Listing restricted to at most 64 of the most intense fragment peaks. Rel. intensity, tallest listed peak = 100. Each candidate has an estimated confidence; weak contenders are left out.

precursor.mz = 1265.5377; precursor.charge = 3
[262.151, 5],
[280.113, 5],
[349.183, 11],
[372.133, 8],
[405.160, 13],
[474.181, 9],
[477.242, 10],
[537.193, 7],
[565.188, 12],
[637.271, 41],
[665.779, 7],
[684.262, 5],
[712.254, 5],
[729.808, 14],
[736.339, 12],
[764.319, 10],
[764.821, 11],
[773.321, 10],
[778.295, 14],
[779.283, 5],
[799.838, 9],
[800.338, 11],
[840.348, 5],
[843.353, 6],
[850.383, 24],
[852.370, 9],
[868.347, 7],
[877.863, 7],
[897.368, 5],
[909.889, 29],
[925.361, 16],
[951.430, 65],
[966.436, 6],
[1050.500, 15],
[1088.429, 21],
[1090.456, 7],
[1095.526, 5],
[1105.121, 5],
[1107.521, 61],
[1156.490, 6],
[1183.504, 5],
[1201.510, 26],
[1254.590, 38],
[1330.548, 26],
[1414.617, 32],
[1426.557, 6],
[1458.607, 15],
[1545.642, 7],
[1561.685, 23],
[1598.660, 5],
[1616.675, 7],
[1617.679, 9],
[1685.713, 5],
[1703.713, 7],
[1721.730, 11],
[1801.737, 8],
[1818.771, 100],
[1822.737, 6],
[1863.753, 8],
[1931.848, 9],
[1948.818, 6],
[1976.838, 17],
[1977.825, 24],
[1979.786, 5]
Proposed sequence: [+57.0215]-GPC[+57.0215]PDGHFYLEQSASC[+57.0215]LPC[+57.0215]FC[+57.0215]FGVTNVC[+57.0215]QSSR
Match confidence: 40%
Alternatives: GPC[+57.0215]PDGH[+57.0215]FYLEQSASC[+57.0215]LPC[+57.0215]FC[+57.0215]FGVTNVC[+57.0215]QSSR, 5%
Precursor neutral mass: 3793.591 Da
Assignments for the first candidate:
[262.151, 5] <y2>,
[280.113, 5] <unassigned>,
[349.183, 11] <y3>,
[372.133, 8] <b3>,
[405.160, 13] <internal PC[+57.0215]F>,
[474.181, 9] <unassigned>,
[477.242, 10] <y4>,
[537.193, 7] <unassigned>,
[565.188, 12] <internal PC[+57.0215]FC[+57.0215]>,
[637.271, 41] <y5>,
[665.779, 7] <b11 2+>,
[684.262, 5] <unassigned>,
[712.254, 5] <internal PC[+57.0215]FC[+57.0215]F>,
[729.808, 14] <b12 2+>,
[736.339, 12] <y6>,
[764.319, 10] <b13-H2O 2+>,
[764.821, 11] <b13-H2O 2+ M+1>,
[773.321, 10] <b13 2+>,
[778.295, 14] <b7>,
[779.283, 5] <unassigned>,
[799.838, 9] <b14-H2O 2+>,
[800.338, 11] <b14-NH3 2+>,
[840.348, 5] <unassigned>,
[843.353, 6] <b15-H2O 2+>,
[850.383, 24] <y7>,
[852.370, 9] <unassigned>,
[868.347, 7] <unassigned>,
[877.863, 7] <unassigned>,
[897.368, 5] <a8>,
[909.889, 29] <y15 2+>,
[925.361, 16] <b8>,
[951.430, 65] <y8>,
[966.436, 6] <y16 2+>,
[1050.500, 15] <y9>,
[1088.429, 21] <b9>,
[1090.456, 7] <unassigned>,
[1095.526, 5] <unassigned>,
[1105.121, 5] <unassigned>,
[1107.521, 61] <y10>,
[1156.490, 6] <unassigned>,
[1183.504, 5] <b10-H2O>,
[1201.510, 26] <b10>,
[1254.590, 38] <y11>,
[1330.548, 26] <b11>,
[1414.617, 32] <y12>,
[1426.557, 6] <unassigned>,
[1458.607, 15] <b12>,
[1545.642, 7] <b13>,
[1561.685, 23] <y13>,
[1598.660, 5] <b14-H2O>,
[1616.675, 7] <b14>,
[1617.679, 9] <b14 M+1>,
[1685.713, 5] <b15-H2O>,
[1703.713, 7] <b15>,
[1721.730, 11] <y14>,
[1801.737, 8] <y15-NH3>,
[1818.771, 100] <y15>,
[1822.737, 6] <unassigned>,
[1863.753, 8] <b16>,
[1931.848, 9] <y16>,
[1948.818, 6] <a17>,
[1976.838, 17] <b17>,
[1977.825, 24] <b17 M+1>,
[1979.786, 5] <unassigned>

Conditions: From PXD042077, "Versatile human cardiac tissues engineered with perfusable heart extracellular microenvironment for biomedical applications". Organism of origin: Sus scrofa domesticus. Decellularized porcine heart extracellular matrix (HEM) hydrogel, used as a scaffold for engineered human cardiac tissues, was profiled by bottom-up proteomics. The design tests reproducibility across production batches from one donor (A#1–A#3) and across different donor hearts (A, B, C). Experimental condition: material: decellularized heart extracellular matrix hydrogel. The peptides result from digestion with trypsin. The measurements used Q Exactive HF as the mass spectrometer and HCD for fragmentation.